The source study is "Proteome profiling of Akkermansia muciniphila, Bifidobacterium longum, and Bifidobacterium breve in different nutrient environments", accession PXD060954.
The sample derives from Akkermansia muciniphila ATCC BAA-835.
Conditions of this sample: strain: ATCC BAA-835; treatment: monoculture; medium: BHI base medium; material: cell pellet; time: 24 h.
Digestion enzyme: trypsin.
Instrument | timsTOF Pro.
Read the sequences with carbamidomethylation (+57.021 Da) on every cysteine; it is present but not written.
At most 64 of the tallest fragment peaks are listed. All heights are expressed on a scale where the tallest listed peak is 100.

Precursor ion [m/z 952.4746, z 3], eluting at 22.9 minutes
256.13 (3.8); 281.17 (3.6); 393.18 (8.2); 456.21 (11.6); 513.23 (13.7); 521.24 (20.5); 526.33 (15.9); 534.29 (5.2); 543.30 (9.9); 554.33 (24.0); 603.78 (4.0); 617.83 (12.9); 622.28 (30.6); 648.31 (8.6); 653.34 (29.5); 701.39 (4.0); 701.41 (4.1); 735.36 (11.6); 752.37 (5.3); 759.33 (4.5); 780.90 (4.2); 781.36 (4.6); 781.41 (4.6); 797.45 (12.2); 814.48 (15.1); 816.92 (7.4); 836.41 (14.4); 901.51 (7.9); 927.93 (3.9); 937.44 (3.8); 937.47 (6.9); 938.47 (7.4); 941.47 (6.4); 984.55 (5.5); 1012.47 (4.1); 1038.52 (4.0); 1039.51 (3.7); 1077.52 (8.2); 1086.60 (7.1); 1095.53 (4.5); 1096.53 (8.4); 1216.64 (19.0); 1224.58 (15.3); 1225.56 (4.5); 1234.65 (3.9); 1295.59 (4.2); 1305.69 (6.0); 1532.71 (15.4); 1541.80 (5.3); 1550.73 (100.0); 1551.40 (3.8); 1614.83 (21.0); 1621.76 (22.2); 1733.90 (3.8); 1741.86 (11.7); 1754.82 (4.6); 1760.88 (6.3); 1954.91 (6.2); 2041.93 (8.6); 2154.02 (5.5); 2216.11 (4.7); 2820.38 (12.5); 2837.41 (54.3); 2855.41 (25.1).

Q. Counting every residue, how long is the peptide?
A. The peptide is 27 residues long.

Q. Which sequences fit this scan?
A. LLNNVFLSTTMAPGTAEGTTTITQDMK
Assignment confidence: 0.99

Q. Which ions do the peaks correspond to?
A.
int(PGT) 256.13
y3 393.18
int(PGTAE) 456.21
int(PGTAEG) 513.23
y4 521.24
a5 526.33
b5 554.33
y11-H2O 2+ 603.78
y5 622.28
y12 2+ 648.31
b6 701.41
y6 735.36
b7-NH3 797.45
b7 814.48
y7 836.41
b8 901.51
y8 937.47
y8 M+1 938.47
b9-H2O 984.55
y20-H2O 2+ 1012.47
y9 1038.52
y10-H2O 1077.52
y10 1095.53
b11-H2O 1216.64
y11 1224.58
b11 1234.65
y12 1295.59
b12 1305.69
y15-H2O 1532.71
y15 1550.73
b16-NH3 1614.83
y16 1621.76
b17 1760.88
y19 1954.91
y20 2041.93
b22-H2O 2216.11
prec 2855.41

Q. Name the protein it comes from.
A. Outer membrane autotransporter barrel domain protein (Amuc_0687, B2UPY9), residues 631 to 657.

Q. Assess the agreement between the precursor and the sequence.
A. Referenced to the computed m/z of 952.4770, the error is -2.5 ppm.